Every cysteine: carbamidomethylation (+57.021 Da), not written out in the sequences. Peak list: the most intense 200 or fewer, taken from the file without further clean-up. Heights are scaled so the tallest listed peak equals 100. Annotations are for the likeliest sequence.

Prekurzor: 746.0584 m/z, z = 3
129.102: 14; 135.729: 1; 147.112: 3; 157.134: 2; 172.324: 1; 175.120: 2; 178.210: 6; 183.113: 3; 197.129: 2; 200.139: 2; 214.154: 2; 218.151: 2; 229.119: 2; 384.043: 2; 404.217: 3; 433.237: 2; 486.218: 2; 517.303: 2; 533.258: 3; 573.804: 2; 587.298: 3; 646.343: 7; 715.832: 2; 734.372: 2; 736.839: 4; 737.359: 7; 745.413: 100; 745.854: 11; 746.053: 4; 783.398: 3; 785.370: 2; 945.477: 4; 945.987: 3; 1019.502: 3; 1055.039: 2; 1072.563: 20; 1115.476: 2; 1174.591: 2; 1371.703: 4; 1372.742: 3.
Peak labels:
ion	m/z
y10	1072.563
y1-H2O	129.102
y6	646.343
y18²⁺	945.477
y13	1371.703
y18²⁺ iso1	945.987
y15²⁺	783.398
b2-NH3	183.113
y5	533.258
y1	147.112
y4	404.217
y11²⁺	587.298
y2	218.151
b2	200.139
b8²⁺	433.237
b11-H2O²⁺	573.804
Rank 1: KAFPINHGPTTPDTLLEDAAK, firm, 99%
Calculated monoisotopic mass: 2235.1535 Da
Precursor error: -0.1 ppm
Neutral mass: 2235.153 Da
Residues the ladder does not order: K1-A2, P4-N6, H7-G8, P9-T10, P12-L15, D18-A19

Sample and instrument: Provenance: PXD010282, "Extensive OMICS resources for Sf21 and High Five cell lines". The study covers Spodoptera frugiperda and Trichoplusia ni. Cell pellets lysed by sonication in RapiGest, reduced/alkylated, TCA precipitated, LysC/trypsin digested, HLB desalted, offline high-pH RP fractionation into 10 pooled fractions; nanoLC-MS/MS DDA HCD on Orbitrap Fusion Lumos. Proteolysis was carried out with trypsin. Note that fragments of known charge are reported as if singly charged.